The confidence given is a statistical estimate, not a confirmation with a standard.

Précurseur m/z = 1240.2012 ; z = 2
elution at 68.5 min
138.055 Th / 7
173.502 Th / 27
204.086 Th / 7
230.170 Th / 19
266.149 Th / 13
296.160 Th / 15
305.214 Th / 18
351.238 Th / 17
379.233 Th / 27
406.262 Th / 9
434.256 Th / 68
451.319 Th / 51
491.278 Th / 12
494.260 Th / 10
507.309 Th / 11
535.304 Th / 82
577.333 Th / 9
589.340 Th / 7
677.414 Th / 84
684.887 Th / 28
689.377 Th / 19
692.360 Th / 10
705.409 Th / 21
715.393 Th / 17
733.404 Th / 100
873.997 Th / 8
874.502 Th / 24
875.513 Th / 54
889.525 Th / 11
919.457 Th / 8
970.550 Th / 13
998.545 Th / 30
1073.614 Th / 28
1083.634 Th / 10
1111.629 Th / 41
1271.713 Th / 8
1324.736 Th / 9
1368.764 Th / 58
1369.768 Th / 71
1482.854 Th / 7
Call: (+304.21)-ETPTPPALPPTPTPTPEK(+304.21) (confident)
Molecular formula: C101[13C]14H185N21[15N]4O34
Calculated monoisotopic mass: 2478.3867 Da
Error: +0.5 ppm
Share of listed intensity explained: 83%
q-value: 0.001
Neutral mass: 2478.388 Da
Residues the ladder does not order: P3-T4, P5-A7, P10-T11, P12-T13, P14-T15, P16-E17
Explained peaks:
451.319	y1
677.414	y3
875.513	y5
1073.614	y7
1271.713	y9
1368.764	y10
684.887	y10++
873.997	y14++
434.256	b1
535.304	b2
733.404	b4
998.545	b7
1111.629	b8
715.393	b4-H2O
406.262	a1
507.309	a2
705.409	a4
970.550	a7
1083.634	a8
266.149	int PPA
296.160	int PTP
379.233	int PPAL
494.260	int PPTPT
577.333	int PTPPAL
305.214	whole tag
1369.768	y10 isotope

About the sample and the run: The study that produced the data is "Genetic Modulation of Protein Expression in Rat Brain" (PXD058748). Sample origin: Rattus norvegicus. The sample: material: whole brain. Proteins were subjected to digestion with trypsin. Mass spectrometer: Orbitrap Fusion. Fragmentation method: HCD.